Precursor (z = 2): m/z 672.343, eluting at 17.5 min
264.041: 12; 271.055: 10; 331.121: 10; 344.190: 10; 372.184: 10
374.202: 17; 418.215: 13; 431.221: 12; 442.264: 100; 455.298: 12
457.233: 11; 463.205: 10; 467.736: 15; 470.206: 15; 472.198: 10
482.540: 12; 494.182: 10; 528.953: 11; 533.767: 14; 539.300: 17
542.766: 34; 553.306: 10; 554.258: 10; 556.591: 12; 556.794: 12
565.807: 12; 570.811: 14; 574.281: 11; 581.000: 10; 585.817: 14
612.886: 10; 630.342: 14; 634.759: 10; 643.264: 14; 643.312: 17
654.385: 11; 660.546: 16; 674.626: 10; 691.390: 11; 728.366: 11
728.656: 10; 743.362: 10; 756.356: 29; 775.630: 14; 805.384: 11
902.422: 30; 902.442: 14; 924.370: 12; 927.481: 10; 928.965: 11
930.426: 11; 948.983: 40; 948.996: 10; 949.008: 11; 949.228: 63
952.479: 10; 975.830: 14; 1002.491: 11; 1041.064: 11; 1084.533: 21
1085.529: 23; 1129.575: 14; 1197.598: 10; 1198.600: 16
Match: DVKVPSAESGGGLQ
P(correct): 99%
Next best: none in contention
Modified residues: none; Molecular formula: C56H94N16O22; Monoisotopic mass: 1342.6729 Da; Intensity explained: 32%; Backbone bonds with an ion: 7 of 13; Observed mass: 1342.671 Da; Stretches of unproven order: D1-V2, K3-V4, S6-S9
Peak identities: 374.20 [y4] | 431.22 [y5] | 805.38 [y9] | 902.42 [y10] | 1129.58 [y12] | 442.26 [b4] | 457.23 [b9^2] | 1084.53 [b12] | 542.77 [b12^2] | 1197.60 [b13] | 952.48 [b10-H2O] | 533.77 [b12-H2O^2] | 331.12 [int. ESGG] | 472.20 [int. PSAES] | 1085.53 [b12 iso1]

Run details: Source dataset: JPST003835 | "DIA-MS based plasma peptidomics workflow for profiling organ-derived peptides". Taxon: Mus musculus. Conditions of this sample: material: kidney; extract: endogenous peptide extract. Proteolytic digestion was not part of the sample preparation. Spectrometer: timsTOF HT.